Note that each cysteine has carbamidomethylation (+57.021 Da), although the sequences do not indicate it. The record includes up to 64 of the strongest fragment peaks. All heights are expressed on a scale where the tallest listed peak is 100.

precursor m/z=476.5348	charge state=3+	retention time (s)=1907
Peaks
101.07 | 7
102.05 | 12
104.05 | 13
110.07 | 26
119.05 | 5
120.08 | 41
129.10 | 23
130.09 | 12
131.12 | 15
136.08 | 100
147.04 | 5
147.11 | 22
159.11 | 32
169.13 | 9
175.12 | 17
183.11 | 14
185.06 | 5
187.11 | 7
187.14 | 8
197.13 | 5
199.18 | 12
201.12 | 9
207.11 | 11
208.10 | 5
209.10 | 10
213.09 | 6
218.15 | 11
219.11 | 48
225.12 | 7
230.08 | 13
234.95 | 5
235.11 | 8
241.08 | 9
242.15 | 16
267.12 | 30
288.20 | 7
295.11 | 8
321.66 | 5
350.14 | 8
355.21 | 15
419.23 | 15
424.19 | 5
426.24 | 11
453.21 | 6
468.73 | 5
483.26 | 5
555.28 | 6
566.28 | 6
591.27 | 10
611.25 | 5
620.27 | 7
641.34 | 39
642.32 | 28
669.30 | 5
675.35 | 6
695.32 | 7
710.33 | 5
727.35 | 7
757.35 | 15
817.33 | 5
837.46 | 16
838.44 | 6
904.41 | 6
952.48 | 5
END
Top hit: YMN[Deamidated]NFDSEAHAK
Est. probability: 55%
Lower-ranked matches: YMNN[Deamidated]FDSEAHAK (prob. 45%)
Protein: Integrator complex subunit 10 (INTS10, Q9NVR2); Residues: 294-305; Observed mass: 1426.583 Da
Identified fragments for the first candidate:
136.08 imm. Y
120.08 imm. F
267.12 a2
642.32 y6
110.07 imm. H
129.10 y1-H2O
147.11 y1
355.21 y3
757.35 y7
230.08 internal N[Deamidated]N
104.05 imm. M
130.09 y1-NH3
102.05 imm. E
426.24 y4
218.15 y2
209.10 internal AH
201.12 y2-NH3
350.14 internal FDS
295.11 b2
904.41 y8
555.28 y5
321.66 y6²⁺
Probably mixed in: LQYADPVSAQHAK/3 at m/z 476.58, with b2 242.15, y4 483.26, b5 591.27, y6 641.34, y8 837.46, y9 952.48

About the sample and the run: The biological material was derived from Homo sapiens. The sample: strain: K562; treatment: none (nuclear proteome); extract: nuclear extract, FASP digest; method: label-free, SAX fractionation; fraction: SAX pH 6. The protein sample was treated with trypsin for digestion. Which fragmentation method? HCD.